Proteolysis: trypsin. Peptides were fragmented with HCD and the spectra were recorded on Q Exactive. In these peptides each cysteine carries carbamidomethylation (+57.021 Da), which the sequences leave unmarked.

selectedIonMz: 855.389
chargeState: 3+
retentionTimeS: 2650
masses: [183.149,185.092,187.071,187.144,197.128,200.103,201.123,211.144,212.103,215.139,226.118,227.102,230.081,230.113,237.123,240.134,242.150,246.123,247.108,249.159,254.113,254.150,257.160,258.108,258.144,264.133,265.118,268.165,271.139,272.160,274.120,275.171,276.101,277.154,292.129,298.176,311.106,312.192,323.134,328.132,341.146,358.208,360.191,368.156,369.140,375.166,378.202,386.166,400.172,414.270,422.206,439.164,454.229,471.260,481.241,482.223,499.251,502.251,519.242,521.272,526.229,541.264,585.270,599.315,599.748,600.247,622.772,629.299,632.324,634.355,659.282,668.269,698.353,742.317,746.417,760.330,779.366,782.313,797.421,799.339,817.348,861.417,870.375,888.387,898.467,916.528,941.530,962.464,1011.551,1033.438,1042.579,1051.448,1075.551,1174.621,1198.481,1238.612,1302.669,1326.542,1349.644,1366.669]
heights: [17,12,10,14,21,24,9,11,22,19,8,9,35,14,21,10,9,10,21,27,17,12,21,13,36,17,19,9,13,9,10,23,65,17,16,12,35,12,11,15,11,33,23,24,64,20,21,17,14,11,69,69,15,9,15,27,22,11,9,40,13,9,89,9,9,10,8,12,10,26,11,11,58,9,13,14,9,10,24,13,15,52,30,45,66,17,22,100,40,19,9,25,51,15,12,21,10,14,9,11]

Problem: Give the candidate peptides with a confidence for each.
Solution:
1. QAADLCTGAYM[+15.9949]QYITYLYM[+15.9949]QK (prob. 0.99)

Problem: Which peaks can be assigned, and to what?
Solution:
ion	m/z
y2	275.171
y3	422.206
y4	585.270
y5	698.353
y6	861.417
y7	962.464
y8	1075.551
y9	1238.612
y10	1366.669
b2	200.103
b3	271.139
b4	386.166
b5	499.251
b6	659.282
b7	760.330
b8	817.348
b9	888.387
b10	1051.448
b11	1198.481
b12	1326.542
y2-H2O	257.160
y2-NH3	258.144
y3-CH4SO	358.208
y4-CH4SO	521.272
y5-CH4SO	634.355
y6-CH4SO	797.421
y7-CH4SO	898.467
y8-CH4SO	1011.551
y10-CH4SO	1302.669
y10-NH3	1349.644
b3-NH3	254.113
b4-H2O	368.156
b4-NH3	369.140
b5-H2O	481.241
b5-NH3	482.223
b7-H2O	742.317
b8-H2O	799.339
b9-H2O	870.375
internal AD	187.071
internal IT-CO	187.144
internal IT-H2O	197.128
internal TGA-H2O	212.103
internal IT	215.139
internal TGA	230.113
internal TY-CO	237.123
internal TY-H2O	247.108
internal YI-CO	249.159
internal AAD	258.108
internal QY-CO	264.133
internal TY	265.118
internal LC	274.120
internal M[+15.9949]Q	276.101
internal YI	277.154
internal QY	292.129
internal YM[+15.9949]	311.106
internal YIT-H2O	360.191
internal LCT	375.166
internal YIT	378.202
internal YM[+15.9949]Q	439.164
internal YITY	541.264

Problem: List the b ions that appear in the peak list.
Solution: b2, b3, b4, b5, b6, b7, b8, b9, b10, b11 and b12.